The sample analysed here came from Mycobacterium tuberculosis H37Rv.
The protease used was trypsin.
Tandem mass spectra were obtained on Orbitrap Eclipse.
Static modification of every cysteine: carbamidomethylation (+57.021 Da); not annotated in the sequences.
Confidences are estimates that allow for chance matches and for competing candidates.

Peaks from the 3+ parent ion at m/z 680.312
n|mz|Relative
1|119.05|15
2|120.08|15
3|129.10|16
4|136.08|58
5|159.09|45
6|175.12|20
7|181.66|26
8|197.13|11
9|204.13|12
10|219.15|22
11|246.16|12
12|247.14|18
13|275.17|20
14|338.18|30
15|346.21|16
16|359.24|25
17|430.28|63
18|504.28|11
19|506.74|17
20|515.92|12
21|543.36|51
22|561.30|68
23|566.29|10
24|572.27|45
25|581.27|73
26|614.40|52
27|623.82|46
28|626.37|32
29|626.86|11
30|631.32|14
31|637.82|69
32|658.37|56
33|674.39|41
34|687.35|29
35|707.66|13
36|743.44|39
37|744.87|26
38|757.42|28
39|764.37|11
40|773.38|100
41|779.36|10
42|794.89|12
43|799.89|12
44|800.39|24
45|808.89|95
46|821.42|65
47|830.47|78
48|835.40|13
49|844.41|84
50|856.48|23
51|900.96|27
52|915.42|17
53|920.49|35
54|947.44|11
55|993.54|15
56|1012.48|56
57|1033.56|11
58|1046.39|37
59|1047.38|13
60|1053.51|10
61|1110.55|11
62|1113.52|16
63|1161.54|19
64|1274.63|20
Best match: LGEDEASDNDYSEALALAR (99%)
Modified residues: none
Chemical formula: C84H131N23O36
Bonds covered: 9 of 18
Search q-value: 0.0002
From protein: Probable acyl-CoA dehydrogenase FadE24 (fadE24, P95187)
Position in protein: 325-343
Protein's organism: Mycobacterium tuberculosis
Observed mass: 2037.914 Da
Fragment assignments:
m/z 136.08: Imm-Y
m/z 175.12: y(1)
m/z 246.16: y(2)
m/z 359.24: y(3)
m/z 430.28: y(4)
m/z 543.36: y(5)
m/z 614.40: y(6)
m/z 743.44: y(7)
m/z 830.47: y(8)
m/z 993.54: y(9)
m/z 1046.39: b(10)
Likely co-fragmented peptide: INHVHTGGNSSGIVDGAALVM[Oxidation]IGSAAAGK (4+), giving y(2) 204.13, y(3) 275.17, y(4) 346.21, y(6) 504.28, y(7) 561.30, y(8) 674.39, y(9) 821.42, y(10) 920.49, b(12) 1161.54, b(13) 1274.63